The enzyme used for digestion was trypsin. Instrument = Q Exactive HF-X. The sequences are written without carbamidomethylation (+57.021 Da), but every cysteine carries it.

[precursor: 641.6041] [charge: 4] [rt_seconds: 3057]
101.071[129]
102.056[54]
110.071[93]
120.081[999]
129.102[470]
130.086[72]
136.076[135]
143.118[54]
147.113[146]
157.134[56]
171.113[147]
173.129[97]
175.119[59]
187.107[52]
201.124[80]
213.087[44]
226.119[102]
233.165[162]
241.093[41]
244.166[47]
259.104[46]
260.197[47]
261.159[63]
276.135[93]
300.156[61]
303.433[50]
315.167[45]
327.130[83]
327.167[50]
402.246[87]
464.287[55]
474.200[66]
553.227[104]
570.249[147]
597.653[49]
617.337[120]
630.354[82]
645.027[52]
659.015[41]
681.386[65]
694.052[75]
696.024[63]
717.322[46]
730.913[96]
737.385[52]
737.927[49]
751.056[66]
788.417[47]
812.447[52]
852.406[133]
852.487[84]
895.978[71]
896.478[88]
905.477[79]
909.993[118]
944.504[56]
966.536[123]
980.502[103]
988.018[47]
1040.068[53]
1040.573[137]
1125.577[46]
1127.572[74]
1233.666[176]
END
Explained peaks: 101.071 (Q immonium), 110.071 (H immonium), 120.081 (F immonium), 143.118 (a2+), 171.113 (b2+), 175.119 (y1+), 241.093 (internal GNS-H2O), 259.104 (internal GNS), 315.167 (internal NSL), 402.246 (y3+), 617.337 (y10++), 630.354 (y5+), 681.386 (y11++), 737.927 (y12++), 852.487 (y14++), 909.993 (y15++), 966.536 (y16++), 1040.068 (y17++), 1233.666 (y10+)
Top candidate: LGNSLFLDTQLKPQQHILDNIR, probability 99%
Modifications: none
Elemental formula: C114H187N33O34
Monoisotopic mass: 2562.3918 Da
Intensity explained: 40%
Bonds covered: 11 of 21
Likely interfering peptide: DKPDNFQLFQSPHGKDLLFKDSADGFLK (5+), giving 147.113 (y1+), 260.197 (y2+), 464.287 (y4+), 570.249 (b5+), 717.322 (b6+), 737.385 (y7+), 852.406 (y8+), 980.502 (y9+), 1127.572 (y10+)